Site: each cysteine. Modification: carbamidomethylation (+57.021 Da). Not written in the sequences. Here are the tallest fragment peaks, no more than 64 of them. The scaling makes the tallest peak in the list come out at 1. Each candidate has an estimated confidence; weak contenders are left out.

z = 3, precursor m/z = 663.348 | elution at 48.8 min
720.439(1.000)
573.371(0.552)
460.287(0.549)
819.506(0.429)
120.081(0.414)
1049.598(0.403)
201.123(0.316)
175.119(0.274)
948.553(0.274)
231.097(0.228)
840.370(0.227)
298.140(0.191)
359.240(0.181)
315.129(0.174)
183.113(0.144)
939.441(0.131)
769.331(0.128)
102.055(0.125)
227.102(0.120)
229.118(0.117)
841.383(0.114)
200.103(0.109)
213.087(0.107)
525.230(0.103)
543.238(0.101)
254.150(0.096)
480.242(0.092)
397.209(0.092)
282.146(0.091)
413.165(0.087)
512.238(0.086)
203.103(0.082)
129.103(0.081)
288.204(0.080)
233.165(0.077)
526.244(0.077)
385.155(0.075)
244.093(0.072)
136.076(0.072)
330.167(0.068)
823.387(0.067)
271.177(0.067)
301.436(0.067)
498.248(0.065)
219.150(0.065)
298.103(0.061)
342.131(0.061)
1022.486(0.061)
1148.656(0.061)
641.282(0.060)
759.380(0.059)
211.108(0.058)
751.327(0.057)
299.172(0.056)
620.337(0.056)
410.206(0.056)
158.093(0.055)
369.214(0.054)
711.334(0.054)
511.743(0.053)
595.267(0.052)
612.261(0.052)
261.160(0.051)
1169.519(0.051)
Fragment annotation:
ion	m/z
y1 +R	175.119
y2 +L	288.204
y3 +A	359.240
y4 +T	460.287
y5 +L	573.371
y6 +F	720.439
y7 +V	819.506
y8 +E	948.553
y9 +T	1049.598
y10 +V	1148.656
y17+++	620.337
b2 +EV	229.118
b5 +AQD	543.238
b7 +PE	769.331
b8 +A	840.370
b9 +V	939.441
b11 +TE	1169.519
y1-NH3	158.093
y2-NH3	271.177
b2-H2O	211.108
b3-H2O	282.146
b4-H2O	410.206
b5-H2O	525.230
b7-H2O	751.327
b10-H2O	1022.486
a1	102.055
a2	201.123
int. AQ	200.103
int. TE-CO	203.103
int. DP	213.087
int. PE	227.102
int. TE	231.097
int. FL-CO	233.165
int. QD	244.093
int. FL	261.160
int. PEA	298.140
int. VAQ	299.172
int. AQD	315.129
int. VTE	330.167
int. DPE	342.131
int. PEAV	397.209
int. DPEA	413.165
F immonium	120.081
Best hit: EVAQDPEAVTEVFLTALR (almost certain)
PTMs: none | Formula: C88H142N22O30 | Calculated mass: 1987.0262 Da | Bonds covered: 14 of 17 | Protein: Estradiol 17-beta-dehydrogenase (HSD17B1, A0A5K1UDC8) | Residues: 229-246 | Neutral mass: 1987.022 Da | Stretches of unproven order: A3-D5, P6-E7

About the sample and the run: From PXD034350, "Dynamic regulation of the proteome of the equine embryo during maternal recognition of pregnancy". The biological material was derived from Equus caballus. Experimental condition: material: embryo (conceptus). The protein sample was treated with trypsin for digestion. Instrument = Q Exactive HF; fragmentation = HCD.